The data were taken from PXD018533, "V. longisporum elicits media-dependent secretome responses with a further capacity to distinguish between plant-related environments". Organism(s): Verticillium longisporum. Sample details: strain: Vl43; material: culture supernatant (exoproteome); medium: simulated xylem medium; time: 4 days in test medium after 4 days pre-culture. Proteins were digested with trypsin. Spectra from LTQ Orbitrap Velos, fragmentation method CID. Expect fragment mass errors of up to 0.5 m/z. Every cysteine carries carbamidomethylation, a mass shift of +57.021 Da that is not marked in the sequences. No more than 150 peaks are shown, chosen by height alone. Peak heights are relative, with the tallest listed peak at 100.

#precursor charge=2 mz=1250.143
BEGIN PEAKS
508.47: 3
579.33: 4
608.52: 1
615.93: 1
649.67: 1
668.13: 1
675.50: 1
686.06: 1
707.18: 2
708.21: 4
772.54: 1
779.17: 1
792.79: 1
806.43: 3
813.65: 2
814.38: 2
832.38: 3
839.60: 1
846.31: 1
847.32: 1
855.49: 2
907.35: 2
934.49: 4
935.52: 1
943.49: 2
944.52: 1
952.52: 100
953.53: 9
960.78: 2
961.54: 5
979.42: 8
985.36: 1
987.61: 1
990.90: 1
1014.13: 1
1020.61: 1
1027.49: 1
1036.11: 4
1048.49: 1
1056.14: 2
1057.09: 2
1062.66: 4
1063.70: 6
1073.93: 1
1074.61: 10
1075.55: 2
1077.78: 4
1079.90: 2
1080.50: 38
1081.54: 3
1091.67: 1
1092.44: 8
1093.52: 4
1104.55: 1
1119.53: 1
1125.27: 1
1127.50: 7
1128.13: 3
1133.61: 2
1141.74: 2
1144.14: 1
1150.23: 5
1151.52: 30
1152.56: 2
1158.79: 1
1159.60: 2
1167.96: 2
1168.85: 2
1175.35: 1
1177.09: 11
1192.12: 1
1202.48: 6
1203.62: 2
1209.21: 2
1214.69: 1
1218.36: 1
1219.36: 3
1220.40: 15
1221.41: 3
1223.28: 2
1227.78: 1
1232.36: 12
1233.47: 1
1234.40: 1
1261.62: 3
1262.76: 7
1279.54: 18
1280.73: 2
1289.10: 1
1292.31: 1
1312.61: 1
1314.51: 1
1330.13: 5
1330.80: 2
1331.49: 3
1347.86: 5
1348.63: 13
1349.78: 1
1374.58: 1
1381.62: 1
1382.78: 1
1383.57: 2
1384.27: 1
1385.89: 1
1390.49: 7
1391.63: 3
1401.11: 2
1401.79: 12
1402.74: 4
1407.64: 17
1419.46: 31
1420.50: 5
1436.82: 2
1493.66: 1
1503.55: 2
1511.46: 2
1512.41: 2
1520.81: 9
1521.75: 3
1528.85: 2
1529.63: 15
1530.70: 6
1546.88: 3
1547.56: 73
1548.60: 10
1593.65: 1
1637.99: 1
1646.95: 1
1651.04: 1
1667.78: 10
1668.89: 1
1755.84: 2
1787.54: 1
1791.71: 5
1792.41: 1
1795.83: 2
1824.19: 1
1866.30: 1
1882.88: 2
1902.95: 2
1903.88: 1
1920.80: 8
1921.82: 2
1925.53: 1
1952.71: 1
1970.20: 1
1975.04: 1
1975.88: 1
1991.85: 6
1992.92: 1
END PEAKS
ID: SILDTSSQFLQQAQPFEAYVVK
Match confidence: 0.99
Modified residues: none | Elemental formula: C114H175N27O36 | Calculated monoisotopic mass: 2498.2693 Da | Bond coverage: 14 of 21 | Neutral mass: 2498.271 Da
Fragment matches:
- 952.52: y8
- 1547.56: b14
- 1080.50: y9
- 1419.46: b13
- 1151.52: y10
- 1279.54: y11
- 1407.64: y12
- 1220.40: b11
- 1529.63: b14-H2O
- 1348.63: b12
- 1074.61: b10-H2O
- 1548.60: b14 isotope
- 1667.78: y14
- 1520.81: y13
- 953.53: y8 isotope
- 1920.80: b17
- 1092.44: b10
- 979.42: b9
- 1991.85: b18
- 1202.48: b11-H2O
- 1150.23: y20++
- 1420.50: b13 isotope
- 1791.71: b16
- 1036.11: y18++
- 579.33: y5
- 934.49: y8-H2O
- 708.21: y6
- 1081.54: y9 isotope
- 1261.62: y11-H2O
- 1221.41: b11 isotope
- 1521.75: y13 isotope
- 1331.49: b12-NH3
- 832.38: b8
- 1795.83: y15
- 1152.56: y10 isotope
- 1882.88: y16
- 814.38: b8-H2O
- 1280.73: y11 isotope
- 1921.82: b17 isotope
- 1075.55: b10-H2O isotope
- 1203.62: b11-H2O isotope
- 1992.92: b18 isotope
- 1668.89: y14 isotope
- 1349.78: b12 isotope
- 935.52: y8-H2O isotope